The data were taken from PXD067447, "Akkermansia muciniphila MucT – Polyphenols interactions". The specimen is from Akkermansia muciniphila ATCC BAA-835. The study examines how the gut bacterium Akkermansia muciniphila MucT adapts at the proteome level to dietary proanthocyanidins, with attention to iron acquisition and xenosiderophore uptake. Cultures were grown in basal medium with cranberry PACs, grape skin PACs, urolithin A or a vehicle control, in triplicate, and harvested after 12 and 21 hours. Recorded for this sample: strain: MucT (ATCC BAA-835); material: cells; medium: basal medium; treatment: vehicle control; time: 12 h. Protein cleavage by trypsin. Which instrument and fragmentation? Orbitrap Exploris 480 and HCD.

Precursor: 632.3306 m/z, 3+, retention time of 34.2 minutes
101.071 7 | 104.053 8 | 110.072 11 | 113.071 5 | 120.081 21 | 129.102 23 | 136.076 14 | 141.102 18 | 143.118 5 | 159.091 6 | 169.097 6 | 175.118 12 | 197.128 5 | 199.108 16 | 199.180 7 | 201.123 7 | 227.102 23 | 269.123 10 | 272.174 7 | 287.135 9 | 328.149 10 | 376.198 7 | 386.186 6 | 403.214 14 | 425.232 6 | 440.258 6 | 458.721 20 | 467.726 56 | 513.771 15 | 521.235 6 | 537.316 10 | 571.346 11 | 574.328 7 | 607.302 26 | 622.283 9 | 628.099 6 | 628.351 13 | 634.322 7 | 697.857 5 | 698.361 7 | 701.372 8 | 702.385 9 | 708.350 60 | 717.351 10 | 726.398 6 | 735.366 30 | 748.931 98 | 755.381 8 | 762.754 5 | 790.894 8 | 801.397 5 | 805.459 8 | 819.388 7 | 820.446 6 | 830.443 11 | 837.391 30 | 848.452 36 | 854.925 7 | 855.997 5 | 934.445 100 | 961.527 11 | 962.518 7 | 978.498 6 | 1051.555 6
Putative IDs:
- NYKDTILLPETGFPMR (99%)
Theoretical neutral mass: 1893.9659 Da
Precursor mass error: +2.2 ppm
Explained intensity: 57%
Bond coverage: 10 of 15
Protein match: Isoleucine--tRNA ligase (ileS, B2UM84)
Observed mass: 1893.970 Da
Ion assignments:
| m/z | ion |
|---|---|
| 104.053 | immonium M |
| 120.081 | immonium F |
| 136.076 | immonium Y |
| 175.118 | y1+ |
| 199.108 | internal PE-CO |
| 227.102 | internal PE |
| 328.149 | internal PET |
| 386.186 | y3-NH3+ |
| 403.214 | y3+ |
| 458.721 | y8-H2O++ |
| 467.726 | y8++ |
| 521.235 | b4+ |
| 607.302 | y5+ |
| 622.283 | b5+ |
| 628.351 | y11-H2O++ |
| 708.350 | y6+ |
| 717.351 | b6-H2O+ |
| 735.366 | b6+ |
| 819.388 | y7-H2O+ |
| 830.443 | b7-H2O+ |
| 837.391 | y7+ |
| 848.452 | b7+ |
| 934.445 | y8+ |
| 961.527 | b8+ |